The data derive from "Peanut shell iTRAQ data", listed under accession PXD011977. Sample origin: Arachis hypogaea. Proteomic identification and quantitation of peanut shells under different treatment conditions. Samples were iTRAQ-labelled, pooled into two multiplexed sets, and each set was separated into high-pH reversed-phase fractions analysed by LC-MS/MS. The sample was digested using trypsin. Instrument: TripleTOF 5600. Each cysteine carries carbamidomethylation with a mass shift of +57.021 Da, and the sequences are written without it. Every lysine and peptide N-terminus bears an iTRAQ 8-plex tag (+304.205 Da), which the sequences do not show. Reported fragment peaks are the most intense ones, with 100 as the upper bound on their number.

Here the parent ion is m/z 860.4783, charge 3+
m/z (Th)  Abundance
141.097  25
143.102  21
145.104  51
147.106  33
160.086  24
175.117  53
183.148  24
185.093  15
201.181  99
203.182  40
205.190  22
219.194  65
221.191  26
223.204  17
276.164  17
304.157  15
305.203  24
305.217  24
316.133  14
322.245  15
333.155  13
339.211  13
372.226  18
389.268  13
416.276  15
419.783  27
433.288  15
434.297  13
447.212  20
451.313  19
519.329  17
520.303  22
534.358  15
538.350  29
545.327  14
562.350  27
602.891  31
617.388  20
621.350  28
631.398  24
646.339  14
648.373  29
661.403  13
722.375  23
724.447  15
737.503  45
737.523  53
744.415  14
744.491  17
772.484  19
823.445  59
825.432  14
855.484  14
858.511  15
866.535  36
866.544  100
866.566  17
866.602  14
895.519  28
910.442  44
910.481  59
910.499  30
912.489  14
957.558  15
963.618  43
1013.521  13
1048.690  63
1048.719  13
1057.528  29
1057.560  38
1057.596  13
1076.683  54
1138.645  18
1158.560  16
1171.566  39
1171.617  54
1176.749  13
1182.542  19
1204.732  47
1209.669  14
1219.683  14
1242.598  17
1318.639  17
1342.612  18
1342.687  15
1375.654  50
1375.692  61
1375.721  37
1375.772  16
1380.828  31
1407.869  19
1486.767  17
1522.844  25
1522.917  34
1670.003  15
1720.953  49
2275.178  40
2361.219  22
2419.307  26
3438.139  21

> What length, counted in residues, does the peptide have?
17 residues in total.

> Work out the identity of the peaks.
* 175.117 = y1 +R
* 276.164 = y2 +T
* 621.350 = y5 +TML
* 722.375 = y6 +T
* 823.445 = y7 +T
* 910.481 = y8 +S
* 1057.528 = y9 +F
* 1171.566 = y10 +N
* 1318.639 = y11 +F
* 1375.654 = y12 +G
* 737.523 = b1 +K
* 866.566 = b2 +E
* 963.618 = b3 +P
* 1076.683 = b4 +I
* 1204.732 = b5 +Q
* 602.891 = b5++
* 631.398 = b6++ +G
* 372.226 = y3-NH3
* 1048.690 = a4
* 1176.749 = a5
* 333.155 = internal QGF

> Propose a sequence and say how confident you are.
KEPIQGFNFSTTTMLTR
Match probability: 99%